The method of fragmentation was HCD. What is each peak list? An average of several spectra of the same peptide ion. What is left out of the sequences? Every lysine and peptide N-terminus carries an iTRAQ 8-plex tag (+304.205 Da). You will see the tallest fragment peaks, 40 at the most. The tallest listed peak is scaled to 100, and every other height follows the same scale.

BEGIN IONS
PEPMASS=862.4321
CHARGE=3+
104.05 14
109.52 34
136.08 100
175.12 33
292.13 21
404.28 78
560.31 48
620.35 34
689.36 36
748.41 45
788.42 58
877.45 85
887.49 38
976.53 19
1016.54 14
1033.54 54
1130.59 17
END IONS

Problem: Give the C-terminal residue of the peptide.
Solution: Arginine, symbol R.

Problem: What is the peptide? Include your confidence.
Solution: VSEQEVGMYQNEVVESQGIR
Confidence in the match: almost certain, 99%

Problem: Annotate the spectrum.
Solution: 104.05 = M immonium; 136.08 = Y immonium; 175.12 = y1; 292.13 = int YQ; 404.28 = b1; 560.31 = y5; 620.35 = b3; 689.36 = y6; 748.41 = b4; 788.42 = y7; 877.45 = b5; 887.49 = y8; 976.53 = b6; 1016.54 = y9; 1033.54 = b7; 1130.59 = y10

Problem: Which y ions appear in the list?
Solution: y1, y5, y6, y7, y8, y9 and y10.

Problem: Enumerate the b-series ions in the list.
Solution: b1, b3, b4, b5, b6 and b7.

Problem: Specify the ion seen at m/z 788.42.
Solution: The peak at m/z 788.42 is the ion y7, which here means the last 7 residues (VESQGIR), charge 1+.